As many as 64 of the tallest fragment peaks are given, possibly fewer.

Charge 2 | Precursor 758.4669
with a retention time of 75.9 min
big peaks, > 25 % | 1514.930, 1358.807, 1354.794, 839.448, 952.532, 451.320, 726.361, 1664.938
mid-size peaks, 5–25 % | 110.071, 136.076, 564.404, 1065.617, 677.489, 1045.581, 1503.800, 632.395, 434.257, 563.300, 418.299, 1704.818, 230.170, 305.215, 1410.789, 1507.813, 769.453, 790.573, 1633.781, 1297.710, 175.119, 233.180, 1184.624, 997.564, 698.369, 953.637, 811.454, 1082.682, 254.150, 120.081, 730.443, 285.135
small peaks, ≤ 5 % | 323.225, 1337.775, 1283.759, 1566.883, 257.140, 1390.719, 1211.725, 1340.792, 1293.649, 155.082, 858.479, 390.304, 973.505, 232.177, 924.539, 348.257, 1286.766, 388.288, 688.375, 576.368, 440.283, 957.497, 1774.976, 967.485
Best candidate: (+304.21)-EEYLLLK(+304.21)
Confidence: 0.99
Modified residues: a TMTpro tag on the N-terminus and a TMTpro tag on K7
Molecular formula: C59[13C]14H120N10[15N]4O19
Theoretical neutral mass: 1514.9205 Da
Mass error: -0.8 ppm
Explained intensity: 35%
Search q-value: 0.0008
Species: Rattus norvegicus
Labelled peaks: 451.320 is y1; 564.404 is y2; 677.489 is y3; 790.573 is y4; 953.637 is y5; 1082.682 is y6; 434.257 is b1; 563.300 is b2; 726.361 is b3; 839.448 is b4; 952.532 is b5; 1065.617 is b6; 698.369 is a3; 811.454 is a4; 924.539 is a5; 136.076 is immonium Y; 305.215 is tag ion

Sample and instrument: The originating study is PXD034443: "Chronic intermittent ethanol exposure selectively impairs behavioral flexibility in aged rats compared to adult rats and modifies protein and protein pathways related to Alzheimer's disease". This sample is of Rattus norvegicus origin. Experimental condition: material: hippocampus; time: aged (70 weeks old at start); tmt mix: ethanol gavage and water gavage rats; fraction: 4. Proteins were subjected to digestion with trypsin. The instrument used was Q Exactive HF.